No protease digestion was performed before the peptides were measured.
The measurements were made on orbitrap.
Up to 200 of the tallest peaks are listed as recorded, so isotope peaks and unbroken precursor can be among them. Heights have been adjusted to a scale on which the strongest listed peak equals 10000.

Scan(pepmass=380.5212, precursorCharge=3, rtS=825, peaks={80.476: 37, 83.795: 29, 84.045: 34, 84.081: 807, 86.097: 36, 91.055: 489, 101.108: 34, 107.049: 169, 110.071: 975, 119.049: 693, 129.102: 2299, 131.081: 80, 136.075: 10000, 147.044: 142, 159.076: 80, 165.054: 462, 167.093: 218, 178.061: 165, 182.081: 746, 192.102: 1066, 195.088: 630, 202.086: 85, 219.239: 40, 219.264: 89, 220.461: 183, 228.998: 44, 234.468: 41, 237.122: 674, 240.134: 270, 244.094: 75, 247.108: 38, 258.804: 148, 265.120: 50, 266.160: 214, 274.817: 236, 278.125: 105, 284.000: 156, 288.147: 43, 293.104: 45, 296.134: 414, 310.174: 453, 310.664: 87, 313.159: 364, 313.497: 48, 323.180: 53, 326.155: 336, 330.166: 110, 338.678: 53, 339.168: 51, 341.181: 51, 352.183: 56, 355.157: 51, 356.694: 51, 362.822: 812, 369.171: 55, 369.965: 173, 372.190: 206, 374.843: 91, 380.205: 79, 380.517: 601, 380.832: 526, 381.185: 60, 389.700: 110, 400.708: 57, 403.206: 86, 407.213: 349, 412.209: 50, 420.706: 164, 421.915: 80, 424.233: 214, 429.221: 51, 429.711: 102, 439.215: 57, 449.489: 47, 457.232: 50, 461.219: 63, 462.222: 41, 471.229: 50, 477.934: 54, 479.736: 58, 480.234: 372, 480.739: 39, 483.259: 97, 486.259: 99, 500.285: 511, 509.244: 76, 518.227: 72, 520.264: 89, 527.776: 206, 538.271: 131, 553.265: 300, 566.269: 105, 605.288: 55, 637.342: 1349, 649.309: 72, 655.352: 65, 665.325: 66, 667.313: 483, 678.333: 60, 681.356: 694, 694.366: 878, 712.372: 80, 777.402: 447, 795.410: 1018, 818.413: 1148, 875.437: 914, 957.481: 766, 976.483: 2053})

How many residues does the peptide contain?
The peptide is 9 residues long.

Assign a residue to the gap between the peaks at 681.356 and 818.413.
Delta = 137.057; match: histidine (H) (residue mass 137.059).

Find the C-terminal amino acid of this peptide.
Y, tyrosine.

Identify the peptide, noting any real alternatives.
YTGHKNEKY [firm]

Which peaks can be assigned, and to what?
182.081 (y1); 310.174 (y2); 439.215 (y3); 553.265 (y4); 681.356 (y5); 341.181 (y5(2+)); 818.413 (y6); 875.437 (y7); 976.483 (y8); 265.120 (b2); 479.736 (b8(2+)); 400.708 (y6-H2O(2+)); 429.221 (y7-H2O(2+)); 429.711 (y7-NH3(2+)); 480.234 (y8-NH3(2+)); 247.108 (b2-H2O); 471.229 (b8-NH3(2+)); 237.122 (a2); 374.843 (precursor-NH3(3+)); 131.081 (internal-TG-CO); 159.076 (internal-TG); 167.093 (internal-GH-CO); 195.088 (internal-GH); 244.094 (internal-NE); 266.160 (internal-HK); 278.125 (internal-TGH-H2O); 296.134 (internal-TGH); 323.180 (internal-GHK); 372.190 (internal-KNE); 380.205 (internal-HKN); 424.233 (internal-TGHK); 500.285 (internal-KNEK); 509.244 (internal-HKNE); 84.045 (Imm-E-H2O); 84.081 (Imm-K-NH3); 101.108 (Imm-K); 110.071 (Imm-H); 136.075 (Imm-Y); 480.739 (y8-NH3(2+)+i)

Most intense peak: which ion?
It is Imm-Y at m/z 136.075: the immonium ion of tyrosine.

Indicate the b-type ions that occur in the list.
b2 and b8.